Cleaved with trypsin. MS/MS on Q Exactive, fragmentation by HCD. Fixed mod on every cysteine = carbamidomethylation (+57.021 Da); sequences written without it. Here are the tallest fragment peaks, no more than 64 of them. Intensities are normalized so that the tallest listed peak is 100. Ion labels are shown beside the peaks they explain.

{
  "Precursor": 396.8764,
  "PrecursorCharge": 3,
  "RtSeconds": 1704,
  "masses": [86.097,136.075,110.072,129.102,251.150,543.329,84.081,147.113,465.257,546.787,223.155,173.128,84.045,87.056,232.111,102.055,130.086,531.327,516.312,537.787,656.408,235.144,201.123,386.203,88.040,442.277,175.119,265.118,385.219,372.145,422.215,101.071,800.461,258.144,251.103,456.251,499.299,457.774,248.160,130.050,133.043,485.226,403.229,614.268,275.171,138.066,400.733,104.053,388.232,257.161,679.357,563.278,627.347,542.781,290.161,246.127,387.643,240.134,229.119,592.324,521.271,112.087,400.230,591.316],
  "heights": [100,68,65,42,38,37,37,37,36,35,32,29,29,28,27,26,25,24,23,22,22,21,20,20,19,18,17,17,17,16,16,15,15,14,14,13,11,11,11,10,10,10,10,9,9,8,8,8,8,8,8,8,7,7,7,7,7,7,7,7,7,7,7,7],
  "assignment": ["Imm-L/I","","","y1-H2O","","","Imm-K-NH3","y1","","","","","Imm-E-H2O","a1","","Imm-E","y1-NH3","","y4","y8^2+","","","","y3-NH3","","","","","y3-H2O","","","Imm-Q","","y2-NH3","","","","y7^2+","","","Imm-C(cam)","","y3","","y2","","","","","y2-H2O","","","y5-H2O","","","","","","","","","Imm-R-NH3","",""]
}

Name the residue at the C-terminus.
Lysine (K)

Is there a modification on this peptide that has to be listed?
No, nothing to report.

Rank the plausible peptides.
NCRLELQQK, high, 99%

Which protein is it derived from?
Carbonyl reductase [NADPH] 1 (Cbr1, P48758), residues 149 to 157.

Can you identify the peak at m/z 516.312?
mz=516.312; ion=y4; description=the last 4 residues (LQQK), charge 1+

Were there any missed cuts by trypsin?
Missed cleavages: 1; C-terminal to R3.

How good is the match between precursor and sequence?
From the calculated m/z, 396.8766, an error of -0.6 ppm follows.